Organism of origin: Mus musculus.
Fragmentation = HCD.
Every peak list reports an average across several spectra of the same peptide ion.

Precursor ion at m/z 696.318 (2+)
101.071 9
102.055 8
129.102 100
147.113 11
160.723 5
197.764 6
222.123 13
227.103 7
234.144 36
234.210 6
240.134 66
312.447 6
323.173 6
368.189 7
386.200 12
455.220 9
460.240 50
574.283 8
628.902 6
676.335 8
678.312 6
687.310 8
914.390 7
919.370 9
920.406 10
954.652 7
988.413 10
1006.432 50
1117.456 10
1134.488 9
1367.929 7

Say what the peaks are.
101.07: imm(Q)
102.06: a1
129.10: y1-H2O
147.11: y1
227.10: int PE
234.14: y2
240.13: b2-H2O
368.19: b3-H2O
386.20: b3
455.22: b4-H2O
460.24: y4
574.28: y5
687.31: precursor-H2O++
914.39: b8-H2O
988.41: y9-H2O
1006.43: y9
1117.46: y10-NH3
1134.49: y10

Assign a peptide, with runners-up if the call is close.
EKQSEDTNPESK (0.99)